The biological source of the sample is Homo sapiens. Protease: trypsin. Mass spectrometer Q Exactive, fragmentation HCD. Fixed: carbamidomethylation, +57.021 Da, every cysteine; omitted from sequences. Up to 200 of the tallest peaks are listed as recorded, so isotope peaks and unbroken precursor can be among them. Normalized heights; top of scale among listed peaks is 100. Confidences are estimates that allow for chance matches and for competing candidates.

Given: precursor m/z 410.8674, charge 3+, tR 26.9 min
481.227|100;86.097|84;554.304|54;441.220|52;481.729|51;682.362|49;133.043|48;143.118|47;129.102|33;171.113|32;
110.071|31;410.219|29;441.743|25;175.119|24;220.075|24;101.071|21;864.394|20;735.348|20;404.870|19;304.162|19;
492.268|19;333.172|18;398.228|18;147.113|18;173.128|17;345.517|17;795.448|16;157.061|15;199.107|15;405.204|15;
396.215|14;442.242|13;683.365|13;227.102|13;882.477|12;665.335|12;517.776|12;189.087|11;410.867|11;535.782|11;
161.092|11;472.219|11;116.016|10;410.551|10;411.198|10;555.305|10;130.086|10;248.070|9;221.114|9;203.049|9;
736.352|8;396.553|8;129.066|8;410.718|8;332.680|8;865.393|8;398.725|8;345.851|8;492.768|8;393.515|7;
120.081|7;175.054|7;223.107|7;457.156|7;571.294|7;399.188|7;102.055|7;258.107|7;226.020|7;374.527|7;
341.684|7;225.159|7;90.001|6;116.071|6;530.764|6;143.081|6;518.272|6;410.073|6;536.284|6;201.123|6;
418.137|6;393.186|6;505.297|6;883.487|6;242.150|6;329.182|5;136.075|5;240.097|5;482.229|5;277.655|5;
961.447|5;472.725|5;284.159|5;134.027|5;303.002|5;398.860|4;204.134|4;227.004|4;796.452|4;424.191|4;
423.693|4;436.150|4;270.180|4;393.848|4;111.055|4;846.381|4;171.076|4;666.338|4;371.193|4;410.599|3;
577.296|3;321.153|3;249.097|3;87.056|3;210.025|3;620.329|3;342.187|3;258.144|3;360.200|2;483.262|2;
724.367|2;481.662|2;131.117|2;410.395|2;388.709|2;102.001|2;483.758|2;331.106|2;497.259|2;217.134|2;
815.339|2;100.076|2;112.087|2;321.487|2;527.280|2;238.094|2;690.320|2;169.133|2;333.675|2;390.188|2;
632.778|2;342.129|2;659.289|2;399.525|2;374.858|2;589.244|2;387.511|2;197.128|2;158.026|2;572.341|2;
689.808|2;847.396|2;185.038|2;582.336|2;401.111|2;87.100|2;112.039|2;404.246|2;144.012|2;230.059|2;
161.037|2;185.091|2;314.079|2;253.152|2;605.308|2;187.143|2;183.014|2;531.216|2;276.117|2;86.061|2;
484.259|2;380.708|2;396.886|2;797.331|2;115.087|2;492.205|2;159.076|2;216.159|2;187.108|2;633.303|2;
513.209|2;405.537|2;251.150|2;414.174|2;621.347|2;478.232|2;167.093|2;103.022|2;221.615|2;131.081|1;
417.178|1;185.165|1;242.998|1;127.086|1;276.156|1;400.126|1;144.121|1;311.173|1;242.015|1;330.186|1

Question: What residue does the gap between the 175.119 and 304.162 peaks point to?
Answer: Observed difference: 129.043. Matching residue: glutamate (E). Residue mass: 129.043.

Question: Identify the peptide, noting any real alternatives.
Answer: CSTSIQIHER 99%

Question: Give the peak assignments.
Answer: 175.12 is y1, 304.16 is y2, 441.22 is y3, 221.11 is y3²⁺, 554.30 is y4, 277.66 is y4²⁺, 682.36 is y5, 341.68 is y5²⁺, 795.45 is y6, 398.23 is y6²⁺, 882.48 is y7, 441.74 is y7²⁺, 492.27 is y8²⁺, 535.78 is y9²⁺, 248.07 is b2, 436.15 is b4, 424.19 is y3-NH3, 665.34 is y5-NH3, 332.68 is y5-H2O²⁺, 333.17 is y5-NH3²⁺, 483.26 is y8-H2O²⁺, 230.06 is b2-H2O, 331.11 is b3-H2O, 418.14 is b4-H2O, 133.04 is a1, 220.08 is a2, 410.87 is parent³⁺, 161.09 is internal ST-CO, 171.08 is internal ST-H2O, 173.13 is internal SI-CO, 189.09 is internal ST, 201.12 is internal SI, 242.15 is internal IQ, 251.15 is internal IH, 258.11 is internal STS-H2O, 276.12 is internal STS, 311.17 is internal SIQ-H2O, 329.18 is internal SIQ, 86.10 is immonium L/I, 101.07 is immonium Q, 102.06 is immonium E, 110.07 is immonium H, 112.09 is immonium R-NH3, 87.10 is immonium L/I iso1, 221.62 is y3²⁺ iso1, 330.19 is internal SIQ iso1, 333.68 is y5-NH3²⁺ iso1, 342.19 is y5²⁺ iso1, 398.73 is y6²⁺ iso1, 411.20 is parent³⁺ iso1, 442.24 is y7²⁺ iso1, 492.77 is y8²⁺ iso1, 536.28 is y9²⁺ iso1, 555.31 is y4 iso1, 666.34 is y5-NH3 iso1, 683.37 is y5 iso1, 796.45 is y6 iso1, 883.49 is y7 iso1

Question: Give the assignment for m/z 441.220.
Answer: The ion at m/z 441.220 is y3, corresponding to the last 3 residues (HER), charge 1+.

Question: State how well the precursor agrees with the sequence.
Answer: The mass error is -1.5 ppm, as the calculated m/z is 410.8680.

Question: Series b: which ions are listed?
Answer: b2 and b4.